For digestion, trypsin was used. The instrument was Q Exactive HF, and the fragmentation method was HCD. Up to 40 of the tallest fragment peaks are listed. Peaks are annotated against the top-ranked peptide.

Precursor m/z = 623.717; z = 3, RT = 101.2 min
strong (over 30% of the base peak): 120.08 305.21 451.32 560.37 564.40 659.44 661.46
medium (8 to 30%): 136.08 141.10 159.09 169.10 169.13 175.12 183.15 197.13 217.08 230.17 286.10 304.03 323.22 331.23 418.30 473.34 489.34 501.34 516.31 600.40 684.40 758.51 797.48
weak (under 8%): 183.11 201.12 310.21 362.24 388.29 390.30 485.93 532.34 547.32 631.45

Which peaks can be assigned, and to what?
120.08  F immonium
183.11  int VT-18
201.12  int VT
217.08  int TD
305.21  intact tag
331.23  y3^2
390.30  a1
418.30  b1
451.32  y1
489.34  b2
547.32  y7-18^2
560.37  b3
564.40  y2
631.45  a4
659.44  b4
661.46  y3
758.51  b5

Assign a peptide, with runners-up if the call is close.
[TMTpro]-IAAVVTDSFPLK[TMTpro] [0.99]

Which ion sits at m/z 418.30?
The peak at m/z 418.30 is b1: the first residue (I), charge 1+.